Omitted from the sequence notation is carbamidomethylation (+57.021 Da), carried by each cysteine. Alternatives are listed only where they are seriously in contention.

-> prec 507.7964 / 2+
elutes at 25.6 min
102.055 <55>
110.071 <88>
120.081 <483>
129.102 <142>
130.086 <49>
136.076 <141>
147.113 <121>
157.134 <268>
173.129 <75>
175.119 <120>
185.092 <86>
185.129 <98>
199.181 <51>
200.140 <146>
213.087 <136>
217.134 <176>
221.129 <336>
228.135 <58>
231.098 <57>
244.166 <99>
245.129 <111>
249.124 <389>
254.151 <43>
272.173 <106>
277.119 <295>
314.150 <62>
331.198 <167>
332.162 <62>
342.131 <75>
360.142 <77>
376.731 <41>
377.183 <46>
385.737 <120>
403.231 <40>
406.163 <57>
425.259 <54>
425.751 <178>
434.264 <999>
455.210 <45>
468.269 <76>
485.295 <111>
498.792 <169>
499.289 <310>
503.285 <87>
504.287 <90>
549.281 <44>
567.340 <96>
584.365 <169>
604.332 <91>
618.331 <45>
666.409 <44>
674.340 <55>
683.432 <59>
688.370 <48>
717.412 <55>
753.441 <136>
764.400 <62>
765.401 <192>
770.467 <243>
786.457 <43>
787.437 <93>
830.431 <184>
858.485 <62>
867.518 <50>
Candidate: FPSVVGRPR
ID confidence: 99%
Modified residues: none; Chemical formula: C46H75N15O11; Theoretical neutral mass: 1013.5770 Da; Cleavages seen: 7 of 8; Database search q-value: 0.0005; Neutral mass: 1013.578 Da; Cleavage: one end was not made by the enzyme
Fragment matches: 175.119 (y1), 272.173 (y2), 485.295 (y4), 584.365 (y5), 683.432 (y6), 770.467 (y7), 385.737 (y7 2+), 867.518 (y8), 434.264 (y8 2+), 245.129 (b2), 332.162 (b3), 468.269 (y4-NH3), 567.340 (y5-NH3), 666.409 (y6-NH3), 753.441 (y7-NH3), 376.731 (y7-H2O 2+), 425.259 (y8-H2O 2+), 425.751 (y8-NH3 2+), 314.150 (b3-H2O), 217.134 (a2), 498.792 (precursor-H2O 2+), 499.289 (precursor-NH3 2+), 185.092 (internal PS), 120.081 (immonium F)

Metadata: The sample was obtained from Arabidopsis thaliana. Label-free proteomics of Arabidopsis seedlings overexpressing AtYchF1 or AtRPS7 in their respective knockdown mutant backgrounds. Lines expressing interaction-deficient mutant forms are included to assess the functional significance of the YchF1–RPS7 interaction, with Columbia wild type as a control. The protease here was trypsin. Instrument: Orbitrap Fusion Lumos; fragmentation: HCD.